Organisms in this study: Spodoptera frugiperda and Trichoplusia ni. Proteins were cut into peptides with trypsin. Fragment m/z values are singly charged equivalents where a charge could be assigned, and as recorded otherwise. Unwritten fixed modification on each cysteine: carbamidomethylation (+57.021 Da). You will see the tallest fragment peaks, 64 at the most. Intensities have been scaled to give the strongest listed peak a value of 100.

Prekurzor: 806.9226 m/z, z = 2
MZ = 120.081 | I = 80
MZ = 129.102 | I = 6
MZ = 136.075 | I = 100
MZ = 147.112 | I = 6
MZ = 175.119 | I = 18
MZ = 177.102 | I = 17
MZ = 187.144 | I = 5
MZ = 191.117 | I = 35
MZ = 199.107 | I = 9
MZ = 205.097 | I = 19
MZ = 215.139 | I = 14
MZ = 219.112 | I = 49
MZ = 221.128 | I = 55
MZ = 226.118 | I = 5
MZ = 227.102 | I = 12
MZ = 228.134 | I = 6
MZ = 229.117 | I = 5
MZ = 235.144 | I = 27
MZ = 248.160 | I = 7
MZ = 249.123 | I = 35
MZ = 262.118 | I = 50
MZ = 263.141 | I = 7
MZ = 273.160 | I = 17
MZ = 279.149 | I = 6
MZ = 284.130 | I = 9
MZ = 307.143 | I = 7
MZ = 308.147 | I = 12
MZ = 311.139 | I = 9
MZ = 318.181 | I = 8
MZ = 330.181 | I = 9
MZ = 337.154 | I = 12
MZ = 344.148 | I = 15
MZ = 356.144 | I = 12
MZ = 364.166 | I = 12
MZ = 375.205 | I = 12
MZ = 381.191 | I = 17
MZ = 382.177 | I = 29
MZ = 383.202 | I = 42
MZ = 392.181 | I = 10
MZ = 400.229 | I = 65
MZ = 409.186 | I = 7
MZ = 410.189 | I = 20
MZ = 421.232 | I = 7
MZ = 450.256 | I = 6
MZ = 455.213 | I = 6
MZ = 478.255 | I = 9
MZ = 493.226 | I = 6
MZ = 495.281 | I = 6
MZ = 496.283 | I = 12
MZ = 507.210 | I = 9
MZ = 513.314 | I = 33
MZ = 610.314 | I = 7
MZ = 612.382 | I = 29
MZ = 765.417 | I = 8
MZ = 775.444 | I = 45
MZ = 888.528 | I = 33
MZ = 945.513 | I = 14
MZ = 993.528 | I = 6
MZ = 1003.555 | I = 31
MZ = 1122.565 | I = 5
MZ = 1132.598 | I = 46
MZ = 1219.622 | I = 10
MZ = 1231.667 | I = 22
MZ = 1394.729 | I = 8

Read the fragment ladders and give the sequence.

Given a precursor m/z of 806.9226 and a charge of 2+, the neutral mass equals 1611.831 Da.

For the y series, read from the C-terminus and start from water plus a proton (19.018):
y1 175.119: +156.101 = R
y 400.229: +225.110 = tentatively P + Q, order unknown
y 513.314: +113.085 = L/I
y 612.382: +99.068 = V
y 775.444: +163.062 = Y
y 888.528: +113.084 = L/I
y 1003.555: +115.027 = D
y 1132.598: +129.043 = E
y 1231.667: +99.069 = V
y 1394.729: +163.062 = Y
Delta mass, final y ion to intact peptide (MH+): 218.11 = tentatively A + F, order unknown

b series, read from the N-terminus, beginning at a proton (1.007):
b2 219.112: +218.105 = tentatively A + F, order unknown
b3 382.177: +163.065 = Y

The steps fix (218.105 Da)YVEDLYVL(225.110 Da)R, where a mass stands for residues that they leave open. Mass does not tell L from I, so L stands for either.

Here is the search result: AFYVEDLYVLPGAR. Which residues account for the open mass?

AF accounts for the 218.105 gap (calc. 218.106).
PGA accounts for the 225.110 gap (calc. 225.111).
The peptide's calculated mass is 1611.830 Da.

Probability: 0.99
Annotation: 175.12 [y1], 400.23 [y4], 513.31 [y5], 612.38 [y6], 775.44 [y7], 888.53 [y8], 1003.56 [y9], 1132.60 [y10], 1231.67 [y11], 1394.73 [y12], 219.11 [b2], 382.18 [b3], 383.20 [y4-NH3], 496.28 [y5-NH3], 364.17 [b3-H2O], 191.12 [a2], 226.12 [PGA internal], 229.12 [VE internal], 311.14 [FY internal], 392.18 [YVE internal], 507.21 [YVED internal], 120.08 [imm F], 136.08 [imm Y]